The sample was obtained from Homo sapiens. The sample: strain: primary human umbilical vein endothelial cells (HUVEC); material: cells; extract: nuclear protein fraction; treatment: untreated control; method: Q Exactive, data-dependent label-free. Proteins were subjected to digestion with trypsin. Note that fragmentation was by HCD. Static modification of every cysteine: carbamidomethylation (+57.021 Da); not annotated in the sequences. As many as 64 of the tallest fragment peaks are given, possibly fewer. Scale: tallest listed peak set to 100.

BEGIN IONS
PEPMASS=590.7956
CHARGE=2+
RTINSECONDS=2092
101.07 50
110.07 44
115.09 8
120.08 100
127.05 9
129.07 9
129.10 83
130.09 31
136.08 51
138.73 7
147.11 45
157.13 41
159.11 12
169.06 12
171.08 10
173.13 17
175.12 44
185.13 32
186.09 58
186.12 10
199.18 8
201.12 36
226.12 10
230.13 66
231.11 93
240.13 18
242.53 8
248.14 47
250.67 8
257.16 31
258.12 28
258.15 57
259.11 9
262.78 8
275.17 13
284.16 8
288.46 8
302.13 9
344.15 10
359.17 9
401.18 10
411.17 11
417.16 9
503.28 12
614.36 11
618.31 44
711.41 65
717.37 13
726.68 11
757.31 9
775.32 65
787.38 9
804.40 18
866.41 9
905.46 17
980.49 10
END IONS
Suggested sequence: QFTSVDDLQK
Match probability: 0.99
Mods: none
Formula: C51H81N13O19
Error: -0.4 ppm
Protein: Zinc finger protein 521 (ZNF521, Q96K83)
Protein's organism: Homo sapiens
Measured neutral mass: 1179.577 Da
Residues whose order the peaks leave open: Q1-F2, D7-L8
Annotation: 147.11: y1; 275.17: y2; 503.28: y4; 618.31: y5; 717.37: y6; 804.40: y7; 905.46: y8; 129.10: y1-H2O; 130.09: y1-NH3; 257.16: y2-H2O; 258.15: y2-NH3; 787.38: y7-NH3; 258.12: b2-H2O; 259.11: b2-NH3; 359.17: b3-H2O; 775.32: b7-H2O; 101.07: a1; 248.14: a2; 302.13: internal-SVD; 344.15: internal-DDL; 417.16: internal-SVDD; 120.08: Imm-F